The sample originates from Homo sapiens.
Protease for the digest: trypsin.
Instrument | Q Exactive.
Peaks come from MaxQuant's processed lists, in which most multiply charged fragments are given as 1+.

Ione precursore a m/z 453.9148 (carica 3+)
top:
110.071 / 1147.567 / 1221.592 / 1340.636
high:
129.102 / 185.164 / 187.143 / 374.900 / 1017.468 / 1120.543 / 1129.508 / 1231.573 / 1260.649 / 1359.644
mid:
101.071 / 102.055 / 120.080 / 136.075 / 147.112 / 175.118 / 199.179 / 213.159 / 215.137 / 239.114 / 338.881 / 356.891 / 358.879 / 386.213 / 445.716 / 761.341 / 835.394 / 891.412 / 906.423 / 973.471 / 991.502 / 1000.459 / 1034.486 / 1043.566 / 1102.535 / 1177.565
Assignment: VLLQAHNHHYK
Certainty: 99%
Modifications: none
Theoretical neutral mass: 1358.7208 Da
Share of listed intensity explained: 36%
Bonds covered: 6 of 10
Protein's organism: Homo sapiens
Residues whose order the peaks leave open: H6-Y10
What each peak is: 110.071 imm(H); 1147.567 y9; 185.164 a2; 129.102 y1-H2O; 1017.468 y8-NH3; 1260.649 y10; 906.423 y7; 147.112 y1; 835.394 y6; 213.159 b2; 136.075 imm(Y); 1034.486 y8; 101.071 imm(Q)